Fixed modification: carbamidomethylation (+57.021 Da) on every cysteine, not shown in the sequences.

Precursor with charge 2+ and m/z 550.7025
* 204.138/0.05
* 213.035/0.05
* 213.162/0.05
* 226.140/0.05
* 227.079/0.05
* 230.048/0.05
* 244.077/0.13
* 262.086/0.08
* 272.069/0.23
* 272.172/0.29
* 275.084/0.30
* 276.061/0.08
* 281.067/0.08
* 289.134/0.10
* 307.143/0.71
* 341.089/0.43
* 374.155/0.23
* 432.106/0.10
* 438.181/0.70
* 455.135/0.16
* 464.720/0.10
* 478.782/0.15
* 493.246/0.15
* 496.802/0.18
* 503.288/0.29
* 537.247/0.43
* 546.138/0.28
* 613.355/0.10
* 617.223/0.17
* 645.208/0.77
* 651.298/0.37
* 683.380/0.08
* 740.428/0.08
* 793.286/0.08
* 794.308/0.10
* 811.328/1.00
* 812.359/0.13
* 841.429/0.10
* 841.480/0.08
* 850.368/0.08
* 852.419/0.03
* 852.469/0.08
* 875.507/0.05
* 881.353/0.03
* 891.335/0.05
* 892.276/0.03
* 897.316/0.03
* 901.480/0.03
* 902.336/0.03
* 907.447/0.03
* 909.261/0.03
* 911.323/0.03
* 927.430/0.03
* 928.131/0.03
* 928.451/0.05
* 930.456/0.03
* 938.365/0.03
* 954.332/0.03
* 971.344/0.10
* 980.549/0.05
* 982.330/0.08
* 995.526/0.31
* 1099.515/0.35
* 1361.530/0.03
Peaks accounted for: y2 +CK 307.143, y3 +M 438.181, y4 +V 537.247, y5 +N 651.298, y6 +C 811.328, y7 +C 971.344, y2-H2O 289.134, y6-NH3 794.308, y7-NH3 954.332, b2-H2O 272.069, b3-H2O 432.106, b4-H2O 546.138, b5-H2O 645.208, a2 262.086
Suggested sequence: ECCNVMCK (very high, 99%)
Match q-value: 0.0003; Precursor neutral mass: 1099.390 Da; Order not shown by the fragments: C7-K8

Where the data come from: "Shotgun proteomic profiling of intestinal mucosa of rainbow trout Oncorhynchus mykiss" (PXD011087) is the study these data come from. The sample originates from Oncorhynchus mykiss. Conditions of this sample: material: posterior intestinal mucosa; treatment: mock exposure (sterile tryptic soya broth); time: 3 days post exposure; extract: FASP tryptic digest. The protein sample was treated with trypsin for digestion. Instrument = TripleTOF 5600.